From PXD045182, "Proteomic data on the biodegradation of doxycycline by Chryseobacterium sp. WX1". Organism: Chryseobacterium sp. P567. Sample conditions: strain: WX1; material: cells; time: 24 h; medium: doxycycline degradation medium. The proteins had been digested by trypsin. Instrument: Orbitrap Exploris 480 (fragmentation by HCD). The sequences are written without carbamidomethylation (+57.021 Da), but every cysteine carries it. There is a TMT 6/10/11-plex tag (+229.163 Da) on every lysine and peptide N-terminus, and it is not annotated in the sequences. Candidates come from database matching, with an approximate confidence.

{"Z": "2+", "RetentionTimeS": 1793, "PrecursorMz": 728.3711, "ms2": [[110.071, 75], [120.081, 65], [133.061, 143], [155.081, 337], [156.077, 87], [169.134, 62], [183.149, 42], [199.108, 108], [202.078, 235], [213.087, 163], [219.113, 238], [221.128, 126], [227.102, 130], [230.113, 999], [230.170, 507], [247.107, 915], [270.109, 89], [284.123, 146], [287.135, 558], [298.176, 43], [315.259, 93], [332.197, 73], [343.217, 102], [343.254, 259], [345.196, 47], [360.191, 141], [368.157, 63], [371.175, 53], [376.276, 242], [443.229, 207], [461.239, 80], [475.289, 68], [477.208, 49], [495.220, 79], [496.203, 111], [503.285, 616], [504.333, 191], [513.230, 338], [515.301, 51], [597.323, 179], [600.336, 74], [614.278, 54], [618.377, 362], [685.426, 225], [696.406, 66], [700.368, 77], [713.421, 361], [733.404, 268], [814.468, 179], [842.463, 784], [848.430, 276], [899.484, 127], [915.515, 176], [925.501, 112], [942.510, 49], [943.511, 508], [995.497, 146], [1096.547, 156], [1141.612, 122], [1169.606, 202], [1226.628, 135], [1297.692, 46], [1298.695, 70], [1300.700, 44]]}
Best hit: ICPIETPEGPN, very high
Mods: only the fixed ones
Calculated mass: 1454.7278 Da
Precursor error: -0.1 ppm
Cleavages seen: 9 of 10
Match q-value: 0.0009
Measured neutral mass: 1454.728 Da
Peak assignments: y1+ (133.061) | y2+ (230.113) | y3+ (287.135) | y5+ (513.230) | y6+ (614.278) | b1+ (343.254) | b2+ (503.285) | b3+ (600.336) | b4+ (713.421) | b5+ (842.463) | b6+ (943.511) | b8+ (1169.606) | b9+ (1226.628) | y2-NH3+ (213.087) | y3-NH3+ (270.109) | y5-H2O+ (495.220) | y5-NH3+ (496.203) | b6-H2O+ (925.501) | a1+ (315.259) | a2+ (475.289) | a4+ (685.426) | a5+ (814.468) | a6+ (915.515) | a8+ (1141.612) | int GP (155.081) | int TP (199.108) | int PE (227.102) | int PEG (284.123) | int CPI (371.175) | whole tag (230.170)